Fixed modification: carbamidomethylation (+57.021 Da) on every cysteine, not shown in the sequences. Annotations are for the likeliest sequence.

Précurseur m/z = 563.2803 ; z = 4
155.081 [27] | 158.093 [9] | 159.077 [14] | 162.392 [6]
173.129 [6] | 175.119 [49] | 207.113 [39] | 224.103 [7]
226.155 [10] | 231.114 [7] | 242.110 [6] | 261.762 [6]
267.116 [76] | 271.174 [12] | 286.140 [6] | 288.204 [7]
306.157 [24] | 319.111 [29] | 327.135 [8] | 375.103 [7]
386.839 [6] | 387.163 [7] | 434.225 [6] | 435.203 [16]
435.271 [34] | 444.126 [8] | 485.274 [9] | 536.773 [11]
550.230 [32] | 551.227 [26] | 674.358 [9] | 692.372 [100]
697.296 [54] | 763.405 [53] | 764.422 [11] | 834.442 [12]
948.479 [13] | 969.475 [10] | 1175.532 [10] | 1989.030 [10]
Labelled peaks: y1 +R = 175.12, y2 +I = 288.20, y3 +F = 435.27, y5 +EQ = 692.37, y6 +A = 763.41, y7 +A = 834.44, y8 +N = 948.48, y17^2+ = 969.48, b2 +GP = 155.08, b3 +S = 242.11, y1-NH3 = 158.09, y2-NH3 = 271.17, y5-H2O = 674.36, b3-H2O = 224.10, internal SA = 159.08
Ranked matches:
  GPSASTDERKAAMNAAEQFIR (99%)
PTMs: none | Molecular formula: C93H152N30O33S | Calculated mass: 2249.0859 Da | Precursor mass error: +2.8 ppm | Matched intensity: 46% | Backbone bonds with an ion: 10 of 20 | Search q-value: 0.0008

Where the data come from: Sample from Salmo salar. The study tested how diets with graded levels of black soldier fly larvae meal or paste, replacing part of the protein of a fishmeal and plant protein control diet, affect gut health, immune response and the skin mucus proteome of pre-smolt Atlantic salmon. Seven diets (two controls, three larvae meal levels, two larvae paste levels) were fed to triplicate tanks for seven weeks, and skin mucus from three fish per diet was analysed by label-free proteomics. Conditions of this sample: material: skin mucus; time: 7 weeks of feeding. Proteolysis was carried out with trypsin. Instrument: Q Exactive (fragmentation by HCD).